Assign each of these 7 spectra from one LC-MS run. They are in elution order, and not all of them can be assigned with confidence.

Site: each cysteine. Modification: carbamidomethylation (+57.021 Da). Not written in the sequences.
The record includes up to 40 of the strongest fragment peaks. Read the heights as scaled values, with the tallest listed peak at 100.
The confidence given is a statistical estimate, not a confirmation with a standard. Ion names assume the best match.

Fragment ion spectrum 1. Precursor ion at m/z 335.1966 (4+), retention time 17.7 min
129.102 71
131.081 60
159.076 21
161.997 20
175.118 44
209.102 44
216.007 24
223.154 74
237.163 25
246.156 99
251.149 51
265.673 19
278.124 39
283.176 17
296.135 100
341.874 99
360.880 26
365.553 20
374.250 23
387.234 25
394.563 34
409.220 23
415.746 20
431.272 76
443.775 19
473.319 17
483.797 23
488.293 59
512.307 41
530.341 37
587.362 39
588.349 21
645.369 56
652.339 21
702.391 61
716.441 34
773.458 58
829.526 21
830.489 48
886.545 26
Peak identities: y1 +R 175.118; y2 +A 246.156; y3 +K(+114.04) 488.293; y4 +V 587.362; y5 +D 702.391; y6 +K 830.489; y6 2+ 415.746; y8 3+ +HI 360.880; int. SAH-H2O 278.124; int. SAH 296.135; int. SAHI 409.220
Sequence: VSAHIKDVK(+114.04)AR
Posterior probability: 50%
Alternatives: VSAHIK(+114.04)DVKAR (prob. 45%)
Too few site-determining ions to place the modification firmly.
From protein: Caveolae-associated protein 4 (Cavin4, A2AMM0)
Protein's organism: Mus musculus

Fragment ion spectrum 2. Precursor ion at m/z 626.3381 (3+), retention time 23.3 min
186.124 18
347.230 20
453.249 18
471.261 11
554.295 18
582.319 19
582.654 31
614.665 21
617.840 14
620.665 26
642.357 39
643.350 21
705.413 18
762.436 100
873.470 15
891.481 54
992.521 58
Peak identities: y3 +TVK 347.230; y7 705.413; y8 +G 762.436; y9 +E 891.481; y10 +T 992.521; y11 2+ +K(+114.04) 617.840; b5 471.261; b7 +TA 643.350; y9-H2O 873.470; b5-H2O 453.249; b6-H2O 554.295; prec-NH3 3+ 620.665; int. GK 186.124
Sequence: EGGKVTAK(+114.04)TEGGTTVTVK
Posterior probability: 90%
Elemental formula: C78H137N23O30
Theoretical neutral mass: 1875.9902 Da
Backbone bonds with an ion: 7 of 17
From protein: Myosin-1 (Myh1, Q5SX40)
Protein's organism: Mus musculus

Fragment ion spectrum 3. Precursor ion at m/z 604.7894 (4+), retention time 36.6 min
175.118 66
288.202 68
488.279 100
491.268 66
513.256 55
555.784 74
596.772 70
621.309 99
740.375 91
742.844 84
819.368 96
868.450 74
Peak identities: y1 +R 175.118; y4 +HSN 513.256; y6 +LN 740.375; y7 +Q 868.450; y8 2+ +I 491.268; y9 2+ +E 555.784; y10 2+ +M 621.309; y12 2+ +NE 742.844; b6 819.368
Sequence: KK(+114.04)M(+15.99)EGDLNEMEIQLNHSNR
Posterior probability: 65%
Alternatives: K(+114.04)KM(+15.99)EGDLNEMEIQLNHSNR (prob. 35%)
Too few site-determining ions to place the modification firmly.

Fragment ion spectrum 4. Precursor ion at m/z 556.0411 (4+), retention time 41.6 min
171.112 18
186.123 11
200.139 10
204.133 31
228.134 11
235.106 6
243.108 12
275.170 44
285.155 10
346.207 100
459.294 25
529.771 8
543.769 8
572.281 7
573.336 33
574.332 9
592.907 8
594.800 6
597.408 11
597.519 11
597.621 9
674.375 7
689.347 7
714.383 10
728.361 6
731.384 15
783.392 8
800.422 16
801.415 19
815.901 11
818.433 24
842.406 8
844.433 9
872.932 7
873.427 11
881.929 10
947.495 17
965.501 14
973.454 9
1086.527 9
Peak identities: y2 +GK 204.133; y3 +A 275.170; y4 +A 346.207; y5 +I 459.294; y6 +N 573.336; y7 +T 674.375; y9 +SG 818.433; y10 +F 965.501; b2 +AV 171.112; b3 +N 285.155; b9 2+ 572.281; b15 2+ 881.929; y2-H2O 186.123; y8-NH3 714.383; y9-H2O 800.422; y10-H2O 947.495; b14-H2O 2+ 815.901; int. NI-CO 200.139; int. NI 228.134; int. FS 235.106; int. NQ 243.108
Sequence: AVNQDK(+114.04)KNMLFSGTNIAAGK
Posterior probability: 50%
Alternatives: AVNQDKK(+114.04)NMLFSGTNIAAGK (prob. 45%)
Too few site-determining ions to place the modification firmly.

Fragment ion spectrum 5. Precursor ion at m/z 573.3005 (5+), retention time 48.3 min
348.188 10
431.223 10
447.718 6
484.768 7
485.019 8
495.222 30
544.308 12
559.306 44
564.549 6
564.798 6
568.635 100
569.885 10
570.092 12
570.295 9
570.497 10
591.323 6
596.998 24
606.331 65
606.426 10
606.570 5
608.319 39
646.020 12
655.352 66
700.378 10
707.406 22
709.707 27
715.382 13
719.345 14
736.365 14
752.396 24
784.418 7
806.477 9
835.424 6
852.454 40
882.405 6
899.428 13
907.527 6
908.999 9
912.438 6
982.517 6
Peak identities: y3 +SNK 348.188; y4 +M(+15.99) 495.222; y6 +QI 736.365; y7 +Y 899.428; b5 591.323; b14 2+ 852.454; b14 3+ 568.635; b15 2+ +I 908.999; b15 3+ 606.331; b16 2+ +F 982.517; b16 3+ 655.352; b17 3+ +Y 709.707; b18 3+ +Q 752.396; y4-CH4SO 431.223; y5-CH4SO 544.308; y6-NH3 719.345; y7-CH4SO 835.424; y7-NH3 882.405; prec-NH3 5+ 569.885
Sequence: SRVTFQLKAERSYHIFYQIM(+15.99)SNK
Posterior probability: 90%
Elemental formula: C129H200N36O36S
Theoretical neutral mass: 2861.4647 Da
Backbone bonds with an ion: 8 of 22
Looks chimeric with: NKDPLNETVVGLYQK (3+, m/z 573.31): y6 707.406; y7 806.477; y8 907.527; b8 912.438

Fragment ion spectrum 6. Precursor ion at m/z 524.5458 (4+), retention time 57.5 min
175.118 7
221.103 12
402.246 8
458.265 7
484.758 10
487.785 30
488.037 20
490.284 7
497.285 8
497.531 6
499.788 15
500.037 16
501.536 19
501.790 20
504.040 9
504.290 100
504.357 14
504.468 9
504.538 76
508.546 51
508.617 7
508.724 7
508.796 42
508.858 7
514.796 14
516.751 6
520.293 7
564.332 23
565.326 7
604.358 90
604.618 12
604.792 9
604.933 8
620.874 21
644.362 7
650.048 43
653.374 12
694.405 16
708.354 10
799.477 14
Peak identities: y1 +R 175.118; y3 +NI 402.246; y8 2+ 514.796; y9 2+ +V 564.332; y10 2+ +L 620.874; y11 2+ +F 694.405; y13 2+ +PL 799.477; y15 3+ +GR 604.358; y16 3+ +H 650.048; y16 4+ 487.785; b6 708.354; b8 2+ +FL 484.758; b2-CH4SO 221.103; b6-CH4SO 644.362; prec-CH4SO 4+ 508.546; prec-NH3 4+ 520.293; y16 4+ isotope 488.037; prec-CH4SO 4+ isotope 508.796
Sequence: M(+15.99)HGRPLFLVLIREDNIR
Posterior probability: 99%
Elemental formula: C93H155N29O24S
Theoretical neutral mass: 2094.1520 Da
Backbone bonds with an ion: 9 of 16
From protein: Phosphorylase b kinase regulatory subunit beta (Phkb, Q7TSH2)
Protein's organism: Mus musculus

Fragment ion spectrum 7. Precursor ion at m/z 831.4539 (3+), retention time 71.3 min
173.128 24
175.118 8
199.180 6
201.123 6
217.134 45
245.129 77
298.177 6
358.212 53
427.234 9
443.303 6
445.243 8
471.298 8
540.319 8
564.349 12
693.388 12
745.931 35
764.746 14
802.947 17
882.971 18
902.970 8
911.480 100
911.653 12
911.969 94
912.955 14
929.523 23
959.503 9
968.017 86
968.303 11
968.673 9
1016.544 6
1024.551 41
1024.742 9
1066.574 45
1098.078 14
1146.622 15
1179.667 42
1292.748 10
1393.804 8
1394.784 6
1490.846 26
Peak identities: y1 +R 175.118; y4 +LYI 564.349; y5 +E 693.388; y7 +VH 929.523; y8 +H 1066.574; y9 +L 1179.667; y10 +I 1292.748; y11 +T 1393.804; y12 +P 1490.846; y12 2+ 745.931; y13 2+ +N 802.947; y14 2+ +C 882.971; y15 2+ +G 911.480; y16 2+ +I 968.017; y17 2+ +I 1024.551; y18 2+ +F 1098.078; y19 2+ +P 1146.622; y19 3+ 764.746; b2 +SL 201.123; b3 +P 298.177; b4 +F 445.243; y15-NH3 2+ 902.970; y16-NH3 2+ 959.503; b4-H2O 427.234; b5-H2O 540.319; a2 173.128; int. PF-CO 217.134; int. PF 245.129; int. LPF 358.212; int. LPFI 471.298
Sequence: SLPFIIGCNPTILHVHELYIR
Posterior probability: 99%
Elemental formula: C116H182N30O29S
Theoretical neutral mass: 2491.3410 Da
Backbone bonds with an ion: 16 of 20
From protein: Branched-chain alpha-ketoacid dehydrogenase kinase (Bckdk, O55028)
Protein's organism: Mus musculus

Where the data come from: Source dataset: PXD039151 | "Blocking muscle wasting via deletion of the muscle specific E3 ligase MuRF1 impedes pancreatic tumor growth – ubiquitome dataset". Biological source: Mus musculus. The study asks whether the muscle-specific E3 ubiquitin ligase MuRF1 is required for muscle wasting caused by pancreatic cancer. Wild-type and MuRF1 knockout mice received orthotopic KPC pancreatic tumor cells or saline (sham), and tibialis anterior muscles were collected over tumor progression. This dataset covers the ubiquitinome, measured on pooled muscle samples per group. Sample details: material: tibialis anterior muscle (pooled); extract: diGly (K-ε-GG) ubiquitin remnant peptide enrichment. Digestion protease: trypsin. The fragmentation method was HCD, and the measurements were made on Orbitrap Fusion Lumos.